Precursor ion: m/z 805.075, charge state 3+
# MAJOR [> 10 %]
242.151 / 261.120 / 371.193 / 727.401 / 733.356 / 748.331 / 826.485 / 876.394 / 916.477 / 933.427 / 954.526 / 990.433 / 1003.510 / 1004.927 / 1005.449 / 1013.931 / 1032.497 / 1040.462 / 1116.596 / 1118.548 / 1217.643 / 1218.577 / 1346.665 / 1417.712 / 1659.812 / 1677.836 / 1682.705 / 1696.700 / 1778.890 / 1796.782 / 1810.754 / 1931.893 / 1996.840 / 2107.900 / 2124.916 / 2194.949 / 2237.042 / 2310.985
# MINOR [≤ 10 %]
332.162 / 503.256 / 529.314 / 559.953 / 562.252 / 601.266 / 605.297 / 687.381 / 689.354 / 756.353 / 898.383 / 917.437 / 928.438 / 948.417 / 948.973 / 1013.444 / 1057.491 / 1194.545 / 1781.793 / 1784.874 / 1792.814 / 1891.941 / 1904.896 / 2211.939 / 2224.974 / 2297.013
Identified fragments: y4 = 503.256 | y11-NH3²⁺ = 601.266 | y6 = 689.354 | b6 = 727.401 | y8 = 933.427 | y17-H2O²⁺ = 948.973 | b8 = 954.526 | y9 = 1032.497
Shortlist:
  K[Carbamidomethyl]LEADLVQIQGEVEDSVQEAR, probability 20%
  KLE[Carbamidomethyl]ADLVQIQGEVEDSVQEAR, probability 5%
  KLEAD[Carbamidomethyl]LVQIQGEVEDSVQEAR, probability 5%
Localization is not certain.

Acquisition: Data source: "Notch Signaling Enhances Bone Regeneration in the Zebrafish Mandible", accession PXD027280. The specimen is from Danio rerio. Recorded for this sample: material: regenerating mandible tissue. Protease for the digest: trypsin. Note that the instrument was Q Exactive HF. Multiply charged fragments may be listed at their singly charged m/z, since the data were charge-deconvoluted.